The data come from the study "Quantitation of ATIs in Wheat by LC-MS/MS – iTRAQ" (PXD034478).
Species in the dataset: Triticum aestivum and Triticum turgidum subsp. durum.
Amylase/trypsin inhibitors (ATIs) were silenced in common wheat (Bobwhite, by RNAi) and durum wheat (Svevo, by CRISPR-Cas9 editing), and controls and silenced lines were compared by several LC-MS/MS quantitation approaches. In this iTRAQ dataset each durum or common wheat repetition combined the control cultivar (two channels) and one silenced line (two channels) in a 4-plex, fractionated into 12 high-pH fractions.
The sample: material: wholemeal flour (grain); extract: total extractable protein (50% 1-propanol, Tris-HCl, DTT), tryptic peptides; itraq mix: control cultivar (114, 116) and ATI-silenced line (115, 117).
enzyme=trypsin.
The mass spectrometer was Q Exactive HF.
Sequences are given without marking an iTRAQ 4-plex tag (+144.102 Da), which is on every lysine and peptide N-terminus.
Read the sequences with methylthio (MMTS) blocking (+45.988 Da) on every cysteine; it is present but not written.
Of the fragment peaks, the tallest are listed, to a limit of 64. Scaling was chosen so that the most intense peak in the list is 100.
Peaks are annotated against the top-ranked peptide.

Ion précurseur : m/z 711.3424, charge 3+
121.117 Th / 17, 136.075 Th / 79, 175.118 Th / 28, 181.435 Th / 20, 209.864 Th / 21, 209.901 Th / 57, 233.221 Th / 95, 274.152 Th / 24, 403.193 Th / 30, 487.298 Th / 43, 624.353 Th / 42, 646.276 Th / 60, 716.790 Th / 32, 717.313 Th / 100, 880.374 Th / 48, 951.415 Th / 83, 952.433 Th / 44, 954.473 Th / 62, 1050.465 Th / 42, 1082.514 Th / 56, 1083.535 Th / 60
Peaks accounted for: 175.118 y1 | 487.298 y5 | 624.353 y6 | 954.473 y9 | 1082.514 y10 | 274.152 b1 | 403.193 b2 | 646.276 b4 | 717.313 b5 | 880.374 b6 | 951.415 b7 | 1050.465 b8 | 136.075 Imm-Y
Leading candidate: EEQDAYAVQSNEHGIAAR [99%]
Formula: C86[13C]3H138N27[15N]O33
Precursor error: +0.1 ppm
Explained intensity: 67%
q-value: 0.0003
Neutral mass: 2131.005 Da
Stretches of unproven order: Q3-D4, S10-E12, G14-A17